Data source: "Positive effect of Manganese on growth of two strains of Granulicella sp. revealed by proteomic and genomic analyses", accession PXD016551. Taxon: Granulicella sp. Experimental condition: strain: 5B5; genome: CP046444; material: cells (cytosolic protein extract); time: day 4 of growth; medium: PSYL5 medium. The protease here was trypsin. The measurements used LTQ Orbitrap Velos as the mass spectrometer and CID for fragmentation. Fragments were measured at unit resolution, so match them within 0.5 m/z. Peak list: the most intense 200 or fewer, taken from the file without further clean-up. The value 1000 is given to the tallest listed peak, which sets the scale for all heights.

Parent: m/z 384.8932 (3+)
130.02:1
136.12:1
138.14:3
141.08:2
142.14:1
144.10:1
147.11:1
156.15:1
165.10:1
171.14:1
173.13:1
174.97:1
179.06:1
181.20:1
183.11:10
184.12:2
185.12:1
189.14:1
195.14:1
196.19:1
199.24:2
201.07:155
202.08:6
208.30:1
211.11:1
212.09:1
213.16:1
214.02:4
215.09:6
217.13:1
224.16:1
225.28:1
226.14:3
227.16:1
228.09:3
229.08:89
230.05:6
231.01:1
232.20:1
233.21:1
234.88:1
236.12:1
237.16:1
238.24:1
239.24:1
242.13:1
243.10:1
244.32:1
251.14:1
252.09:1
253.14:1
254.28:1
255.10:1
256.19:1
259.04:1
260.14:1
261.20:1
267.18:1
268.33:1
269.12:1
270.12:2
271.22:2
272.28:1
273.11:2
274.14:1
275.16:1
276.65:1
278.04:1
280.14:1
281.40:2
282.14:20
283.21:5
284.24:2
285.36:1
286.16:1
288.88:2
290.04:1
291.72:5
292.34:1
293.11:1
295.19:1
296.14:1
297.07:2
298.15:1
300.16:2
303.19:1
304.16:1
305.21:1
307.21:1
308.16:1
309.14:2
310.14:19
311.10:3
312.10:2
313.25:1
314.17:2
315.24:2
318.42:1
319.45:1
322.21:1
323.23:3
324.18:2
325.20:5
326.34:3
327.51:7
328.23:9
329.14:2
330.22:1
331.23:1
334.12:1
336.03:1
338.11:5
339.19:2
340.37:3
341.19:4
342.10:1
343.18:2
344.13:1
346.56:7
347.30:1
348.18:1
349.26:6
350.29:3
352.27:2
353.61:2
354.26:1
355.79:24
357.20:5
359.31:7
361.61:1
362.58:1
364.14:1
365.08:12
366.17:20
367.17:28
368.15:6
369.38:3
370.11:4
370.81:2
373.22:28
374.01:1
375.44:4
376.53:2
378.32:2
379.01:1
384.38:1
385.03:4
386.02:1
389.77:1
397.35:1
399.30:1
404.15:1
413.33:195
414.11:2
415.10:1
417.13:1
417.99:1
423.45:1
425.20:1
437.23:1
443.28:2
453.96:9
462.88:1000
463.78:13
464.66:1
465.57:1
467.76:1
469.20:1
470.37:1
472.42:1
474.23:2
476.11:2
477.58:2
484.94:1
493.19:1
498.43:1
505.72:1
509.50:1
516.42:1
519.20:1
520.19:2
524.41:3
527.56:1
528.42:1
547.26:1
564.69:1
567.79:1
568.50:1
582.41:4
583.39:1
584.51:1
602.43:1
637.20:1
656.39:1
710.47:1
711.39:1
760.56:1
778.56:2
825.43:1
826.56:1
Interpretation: DLVDGAPKPLK - 90%
PTMs: none; Theoretical neutral mass: 1151.6550 Da; Precursor error: +2.4 ppm; Matched intensity: 76%; Bond coverage: 3 of 10
Peak labels: 201.07 [a(2)]; 229.08 [b(2)]; 355.79 [y(7)++]; 413.33 [y(8)++]; 462.88 [y(9)++]